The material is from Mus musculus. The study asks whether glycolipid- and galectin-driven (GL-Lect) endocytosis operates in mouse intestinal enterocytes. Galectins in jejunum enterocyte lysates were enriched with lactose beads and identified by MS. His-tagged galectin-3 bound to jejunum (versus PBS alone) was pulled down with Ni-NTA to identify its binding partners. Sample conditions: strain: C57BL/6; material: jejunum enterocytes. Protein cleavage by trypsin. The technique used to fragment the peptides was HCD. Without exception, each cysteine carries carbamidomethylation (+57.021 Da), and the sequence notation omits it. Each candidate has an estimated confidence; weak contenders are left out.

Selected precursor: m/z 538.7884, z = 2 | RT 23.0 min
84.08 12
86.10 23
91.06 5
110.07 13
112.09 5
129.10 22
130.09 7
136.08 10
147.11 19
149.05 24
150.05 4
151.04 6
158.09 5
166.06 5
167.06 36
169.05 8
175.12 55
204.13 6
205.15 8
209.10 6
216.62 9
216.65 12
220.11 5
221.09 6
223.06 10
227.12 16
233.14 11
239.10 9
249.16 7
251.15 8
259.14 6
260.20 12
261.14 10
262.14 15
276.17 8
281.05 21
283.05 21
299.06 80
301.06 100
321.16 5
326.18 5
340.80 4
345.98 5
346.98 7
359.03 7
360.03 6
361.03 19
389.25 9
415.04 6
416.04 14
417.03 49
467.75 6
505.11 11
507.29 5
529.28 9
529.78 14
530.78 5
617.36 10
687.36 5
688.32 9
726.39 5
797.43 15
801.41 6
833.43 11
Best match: SRSEVELTR (98%)
Mass error: +0.1 ppm
Bond coverage: 5 of 8
From protein: GMP reductase 2 (Gmpr2, Q99L27)
Residues: 26-34
Taxon: Mus musculus
Order not fixed by the main ion series: S1-R2, S3-E4, V5-E6
Fragment annotation: 86.10 is L/I immonium, 112.09 is R-NH3 immonium, 158.09 is y1-NH3, 175.12 is y1, 227.12 is b2-NH3, 259.14 is y2-NH3, 276.17 is y2, 389.25 is y3, 529.78 is parent-H2O²⁺, 617.36 is y5, 688.32 is b6, 801.41 is b7, 833.43 is y7